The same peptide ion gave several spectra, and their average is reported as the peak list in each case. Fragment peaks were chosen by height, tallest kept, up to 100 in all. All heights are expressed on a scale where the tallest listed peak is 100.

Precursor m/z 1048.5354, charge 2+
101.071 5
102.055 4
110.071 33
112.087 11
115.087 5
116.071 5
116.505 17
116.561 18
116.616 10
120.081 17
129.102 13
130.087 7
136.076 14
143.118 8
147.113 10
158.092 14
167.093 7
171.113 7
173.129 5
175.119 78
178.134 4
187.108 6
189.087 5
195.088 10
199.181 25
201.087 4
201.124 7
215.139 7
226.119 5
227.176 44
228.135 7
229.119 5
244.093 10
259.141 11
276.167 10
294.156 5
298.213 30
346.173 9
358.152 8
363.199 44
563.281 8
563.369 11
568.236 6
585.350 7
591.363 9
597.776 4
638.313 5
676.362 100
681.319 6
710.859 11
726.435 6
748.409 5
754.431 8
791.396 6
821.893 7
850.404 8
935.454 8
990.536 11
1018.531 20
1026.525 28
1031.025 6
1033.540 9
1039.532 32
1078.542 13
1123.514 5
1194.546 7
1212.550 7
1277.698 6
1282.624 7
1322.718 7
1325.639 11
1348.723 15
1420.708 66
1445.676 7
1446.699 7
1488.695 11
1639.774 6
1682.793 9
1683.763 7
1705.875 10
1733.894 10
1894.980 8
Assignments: 676.362 [y6] | 175.119 [y1] | 1420.708 [b13] | 363.199 [y3] | 227.176 [b2] | 110.071 [immonium H] | 1039.532 [precursor-H2O(2+)] | 298.213 [b3] | 199.181 [a2] | 1018.531 [b9] | 158.092 [y1-NH3] | 136.076 [immonium Y] | 1078.542 [y10] | 1488.695 [y13-NH3] | 710.859 [b13(2+)] | 990.536 [a9] | 1325.639 [y12-NH3] | 112.087 [immonium R-NH3] | 563.369 [a6] | 259.141 [y2-NH3] | 276.167 [y2] | 1705.875 [a16] | 1733.894 [b16] | 195.088 [int. GH] | 591.363 [b6] | 346.173 [y3-NH3] | 935.454 [y17(2+)] | 563.281 [y5] | 850.404 [y15(2+)] | 143.118 [int. AV-CO] | 754.431 [b7] | 358.152 [int. GHY] | 201.124 [int. TV] | 167.093 [int. GH-CO] | 1212.550 [y11-NH3] | 228.135 [int. AVG] | 171.113 [int. AV] | 821.893 [y14(2+)] | 726.435 [a7] | 791.396 [y7] | 173.129 [int. TV-CO] | 294.156 [int. VGH] | 229.119 [int. DI] | 189.087 [int. ST] | 102.055 [immonium E] | 201.087 [int. AE]
Hits:
* LLAVGHYLESTVDIAESTR + a sodium ion in place of a proton (+21.982 Da) (site open) (99%)
From protein: Bifunctional aspartokinase/homoserine dehydrogenase 1 (thrA, P00561)

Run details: The biological source of the sample is Escherichia coli. Fragmentation type: HCD.